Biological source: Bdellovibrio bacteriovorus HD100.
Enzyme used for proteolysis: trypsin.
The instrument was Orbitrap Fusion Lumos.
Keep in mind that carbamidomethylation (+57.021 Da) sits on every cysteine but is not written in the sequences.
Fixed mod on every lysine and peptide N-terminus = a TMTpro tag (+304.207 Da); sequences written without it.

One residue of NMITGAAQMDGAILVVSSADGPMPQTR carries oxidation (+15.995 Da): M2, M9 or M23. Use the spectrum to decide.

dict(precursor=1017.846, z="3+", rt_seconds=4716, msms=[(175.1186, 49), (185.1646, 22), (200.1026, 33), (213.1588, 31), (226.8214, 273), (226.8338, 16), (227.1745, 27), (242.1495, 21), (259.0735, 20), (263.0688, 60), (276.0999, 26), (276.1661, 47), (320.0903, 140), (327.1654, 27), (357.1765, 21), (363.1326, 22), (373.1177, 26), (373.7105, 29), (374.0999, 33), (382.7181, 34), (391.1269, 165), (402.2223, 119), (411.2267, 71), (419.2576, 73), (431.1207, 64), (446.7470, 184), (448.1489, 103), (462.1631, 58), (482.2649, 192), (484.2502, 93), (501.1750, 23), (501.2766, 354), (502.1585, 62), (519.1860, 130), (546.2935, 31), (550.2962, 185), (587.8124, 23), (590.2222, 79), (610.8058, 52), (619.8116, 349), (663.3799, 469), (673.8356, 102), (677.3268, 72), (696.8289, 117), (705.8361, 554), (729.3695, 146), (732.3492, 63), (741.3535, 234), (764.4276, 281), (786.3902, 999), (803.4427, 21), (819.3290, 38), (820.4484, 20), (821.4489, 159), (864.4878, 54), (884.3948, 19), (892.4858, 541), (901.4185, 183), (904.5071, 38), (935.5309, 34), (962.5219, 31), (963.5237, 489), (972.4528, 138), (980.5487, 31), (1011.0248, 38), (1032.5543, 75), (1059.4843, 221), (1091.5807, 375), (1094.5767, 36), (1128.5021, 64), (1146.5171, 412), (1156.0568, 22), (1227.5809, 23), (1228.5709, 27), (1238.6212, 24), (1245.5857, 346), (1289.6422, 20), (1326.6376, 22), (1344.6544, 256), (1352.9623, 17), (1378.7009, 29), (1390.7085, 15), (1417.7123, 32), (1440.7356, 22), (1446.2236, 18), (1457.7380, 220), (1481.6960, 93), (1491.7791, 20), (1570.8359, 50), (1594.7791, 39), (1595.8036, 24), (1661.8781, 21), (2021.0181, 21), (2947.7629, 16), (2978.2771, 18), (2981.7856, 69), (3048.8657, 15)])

M9, not M2, is consistent with b3 at 663.3799, b6 at 892.4858 and b7 at 963.5237. Localization to M9 is in line with y7 at 786.3902, y11 at 1146.5171 and y12 at 1245.5857; localization to M23 is not. The modification is on M9: NMITGAAQM[Oxidation]DGAILVVSSADGPMPQTR.

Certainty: very strong
Fragment annotation:
- y1, 175.1186
- y2, 276.1661
- y4, 501.2766
- y6, 729.3695
- y7, 786.3902
- y8, 901.4185
- y9, 972.4528
- y10, 1059.4843
- y11, 1146.5171
- y12, 1245.5857
- y13, 1344.6544
- y14, 1457.7380
- b1, 419.2576
- b2, 550.2962
- b3, 663.3799
- b4, 764.4276
- b5, 821.4489
- b6, 892.4858
- b7, 963.5237
- b8, 1091.5807
- b9, 1238.6212
- b12, 1481.6960
- b13, 1594.7791
- y4-NH3, 484.2502
- y8-NH3, 884.3948
- y11-H2O, 1128.5021
- y12-H2O, 1227.5809
- y13-H2O, 1326.6376
- b5-H2O, 803.4427
- b10-CH4SO, 1289.6422
- a6, 864.4878
- a7, 935.5309
- internal-LV-CO, 185.1646
- internal-AQ, 200.1026
- internal-LV, 213.1588
- internal-IL, 227.1745
- internal-GAI, 242.1495
- internal-M[Oxidation]D, 263.0688
- internal-QM[Oxidation], 276.0999
- internal-M[Oxidation]DG, 320.0903
- internal-PQT, 327.1654
- internal-DGAI, 357.1765
- internal-QM[Oxidation]D, 391.1269
- internal-QM[Oxidation]DG, 448.1489
- internal-AQM[Oxidation]D, 462.1631